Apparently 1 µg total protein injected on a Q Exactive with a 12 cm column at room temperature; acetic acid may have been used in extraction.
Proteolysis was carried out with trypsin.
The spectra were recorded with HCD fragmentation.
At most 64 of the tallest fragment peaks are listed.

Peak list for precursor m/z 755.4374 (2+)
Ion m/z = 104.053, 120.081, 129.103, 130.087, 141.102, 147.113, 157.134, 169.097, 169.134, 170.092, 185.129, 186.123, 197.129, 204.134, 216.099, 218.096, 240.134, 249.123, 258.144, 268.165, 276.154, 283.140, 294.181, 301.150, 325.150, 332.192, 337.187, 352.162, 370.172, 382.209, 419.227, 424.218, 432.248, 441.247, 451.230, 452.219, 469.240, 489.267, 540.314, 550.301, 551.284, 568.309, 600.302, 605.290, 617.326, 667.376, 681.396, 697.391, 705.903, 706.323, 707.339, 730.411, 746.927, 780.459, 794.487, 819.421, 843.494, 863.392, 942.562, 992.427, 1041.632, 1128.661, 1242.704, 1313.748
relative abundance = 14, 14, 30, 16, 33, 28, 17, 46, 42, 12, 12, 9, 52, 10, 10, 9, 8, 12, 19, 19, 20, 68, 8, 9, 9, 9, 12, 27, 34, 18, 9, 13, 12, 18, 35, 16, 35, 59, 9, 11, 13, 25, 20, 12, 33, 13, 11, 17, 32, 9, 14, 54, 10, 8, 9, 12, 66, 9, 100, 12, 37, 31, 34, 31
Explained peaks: 147.113 = y1 +K | 276.154 = y2 +E | 432.248 = y4 +GV | 489.267 = y5 +G | 617.326 = y6 +Q | 730.411 = y7 +L | 843.494 = y8 +L | 942.562 = y9 +V | 1041.632 = y10 +V | 1128.661 = y11 +S | 1242.704 = y12 +N | 1313.748 = y13 +A | 705.903 = y14++ +P | 197.129 = b2 +VP | 268.165 = b3 +A | 382.209 = b4 +N | 469.240 = b5 +S | 568.309 = b6 +V | 667.376 = b7 +V | 780.459 = b8 +L | 129.103 = y1-H2O | 130.087 = y1-NH3 | 258.144 = y2-H2O | 600.302 = y6-NH3 | 697.391 = y14-NH3++ | 451.230 = b5-H2O | 452.219 = b5-NH3 | 550.301 = b6-H2O | 551.284 = b6-NH3 | 169.134 = a2 | 441.247 = a5 | 540.314 = a6 | 746.927 = p-NH3++ | 141.102 = internal PA-CO | 169.097 = internal PA | 283.140 = internal PAN | 301.150 = internal NSV | 370.172 = internal PANS
Leading candidate: VPANSVVLLQGGVEK, 99%
Mods: none
Monoisotopic mass: 1508.8562 Da
Error: +2.7 ppm
Backbone bonds with an ion: 13 of 14
Observed mass: 1508.860 Da
Order not shown by the fragments: G12-V13